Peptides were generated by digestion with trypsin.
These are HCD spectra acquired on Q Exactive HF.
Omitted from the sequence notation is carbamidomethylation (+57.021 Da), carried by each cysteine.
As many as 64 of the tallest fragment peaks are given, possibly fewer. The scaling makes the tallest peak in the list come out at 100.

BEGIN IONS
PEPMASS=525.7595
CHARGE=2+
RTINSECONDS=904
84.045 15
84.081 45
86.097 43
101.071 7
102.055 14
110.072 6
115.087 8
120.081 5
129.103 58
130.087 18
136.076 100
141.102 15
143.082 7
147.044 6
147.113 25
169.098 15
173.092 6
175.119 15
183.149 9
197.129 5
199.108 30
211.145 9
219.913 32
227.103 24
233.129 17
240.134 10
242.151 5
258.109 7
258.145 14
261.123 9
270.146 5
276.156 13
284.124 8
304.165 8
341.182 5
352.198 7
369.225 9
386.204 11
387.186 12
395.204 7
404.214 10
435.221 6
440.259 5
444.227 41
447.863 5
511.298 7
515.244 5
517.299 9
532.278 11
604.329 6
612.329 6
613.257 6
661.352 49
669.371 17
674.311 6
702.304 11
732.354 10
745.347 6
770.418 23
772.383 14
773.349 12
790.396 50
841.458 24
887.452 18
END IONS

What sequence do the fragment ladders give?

Precursor m/z 525.7595, charge 2+, neutral mass 1049.504 Da.

y ladder, starting at 19.018 for water plus a proton, read from the C-terminus:
y1 147.113: +128.095 = K
y2 276.156: +129.043 = E
y3 404.214: +128.058 = Q
y4 517.299: +113.085 = L/I
y5 604.329: +87.030 = S
y6 661.352: +57.023 = G
y7 790.396: +129.044 = E
y8 887.452: +97.056 = P
Subtract the last y ion from the whole peptide (MH+): 163.06 = Y

This spectrum was matched to YPEGSLQEK, which has a computed mass of 1049.503 Da. Caveat: nothing in these steps tells L from I.

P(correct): 0.99
Annotation:
| m/z | ion |
|---|---|
| 147.113 | y1 |
| 276.156 | y2 |
| 404.214 | y3 |
| 517.299 | y4 |
| 604.329 | y5 |
| 661.352 | y6 |
| 790.396 | y7 |
| 887.452 | y8 |
| 444.227 | y8²⁺ |
| 261.123 | b2 |
| 129.103 | y1-H2O |
| 130.087 | y1-NH3 |
| 258.145 | y2-H2O |
| 386.204 | y3-H2O |
| 387.186 | y3-NH3 |
| 772.383 | y7-H2O |
| 435.221 | y8-H2O²⁺ |
| 233.129 | a2 |
| 199.108 | int(PE-CO) |
| 227.103 | int(PE) |
| 242.151 | int(LQ) |
| 258.109 | int(QE) |
| 284.124 | int(PEG) |
| 84.045 | imm(E-H2O) |
| 84.081 | imm(K-NH3) |
| 86.097 | imm(L/I) |
| 101.071 | imm(Q) |
| 102.055 | imm(E) |
| 136.076 | imm(Y) |